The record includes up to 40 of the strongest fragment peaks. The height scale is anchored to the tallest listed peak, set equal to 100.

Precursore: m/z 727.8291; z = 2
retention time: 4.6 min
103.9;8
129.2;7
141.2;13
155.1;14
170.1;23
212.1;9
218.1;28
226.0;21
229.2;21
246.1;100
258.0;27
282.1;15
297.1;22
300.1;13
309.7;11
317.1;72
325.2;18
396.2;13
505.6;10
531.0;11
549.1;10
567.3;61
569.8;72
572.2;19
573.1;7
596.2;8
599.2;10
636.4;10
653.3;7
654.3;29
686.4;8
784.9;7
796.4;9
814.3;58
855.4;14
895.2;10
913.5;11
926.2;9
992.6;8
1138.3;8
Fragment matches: b2 = 246.1 | y11++ = 569.8 | b3 = 317.1 | y5 = 567.3 | y7 = 814.3 | y6 = 654.3 | a2 = 218.1 | b2-NH3 = 229.2 | b3-NH3 = 300.1 | y3-NH3 or b4-H2O = 396.2 | y8 = 913.5 | y6-H2O = 636.4 | y11 = 1138.3 | y12-H2O++ = 596.2 | imm(M) = 103.9 | y1-H2O = 129.2
Peptide: NMAPGAVC(+57.02)SPGEHK 0.90
Elemental formula: C59H95N19O20S2
Calculated monoisotopic mass: 1453.6442 Da
Error: -0.4 ppm
Explained intensity: 62%
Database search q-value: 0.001
Measured neutral mass: 1453.644 Da
Stretches of unproven order: N1-M2, P4-A6, P10-K14

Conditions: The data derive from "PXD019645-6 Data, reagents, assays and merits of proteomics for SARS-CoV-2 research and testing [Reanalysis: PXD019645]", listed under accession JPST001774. Enzyme used for proteolysis: trypsin. Acquisition instrument: Orbitrap Fusion Lumos. Fragment tolerance: 0.5 m/z.